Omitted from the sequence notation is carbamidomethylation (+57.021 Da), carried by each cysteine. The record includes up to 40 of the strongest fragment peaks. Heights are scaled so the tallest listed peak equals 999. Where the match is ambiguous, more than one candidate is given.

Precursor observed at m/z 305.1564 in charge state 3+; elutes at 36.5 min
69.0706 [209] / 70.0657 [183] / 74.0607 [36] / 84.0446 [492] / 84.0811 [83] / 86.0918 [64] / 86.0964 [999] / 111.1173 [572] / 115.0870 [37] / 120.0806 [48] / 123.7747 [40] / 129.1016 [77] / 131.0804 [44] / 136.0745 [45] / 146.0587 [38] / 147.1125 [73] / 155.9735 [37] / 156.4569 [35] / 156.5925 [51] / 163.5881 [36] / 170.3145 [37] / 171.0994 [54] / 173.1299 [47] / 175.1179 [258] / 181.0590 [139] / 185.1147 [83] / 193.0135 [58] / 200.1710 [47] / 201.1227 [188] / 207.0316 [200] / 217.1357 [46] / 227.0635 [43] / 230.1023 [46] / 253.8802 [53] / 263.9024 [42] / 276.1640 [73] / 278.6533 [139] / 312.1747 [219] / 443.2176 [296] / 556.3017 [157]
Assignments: 84.04 E-H2O immonium, 86.10 L/I immonium, 156.59 y2 2+, 175.12 y1, 227.06 b2-H2O, 278.65 y4 2+, 312.17 y2, 443.22 y3, 556.30 y4
Proposed peptide: EDILMHR
ID confidence: 0.95
Calculated monoisotopic mass: 912.4487 Da; Mass error: -1.5 ppm; Cleavages seen: 4 of 6; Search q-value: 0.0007; Order not fixed by the main ion series: E1-I3

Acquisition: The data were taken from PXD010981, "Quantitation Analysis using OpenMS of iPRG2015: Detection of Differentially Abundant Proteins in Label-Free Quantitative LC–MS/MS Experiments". Species: Saccharomyces cerevisiae. The sample: strain: S288c (ATCC 204508); material: tryptic digest of whole cells with spiked-in protein digests; spike-in mixture: sample 1. The protein sample was treated with trypsin for digestion. Recorded with HCD fragmentation (instrument: Q Exactive).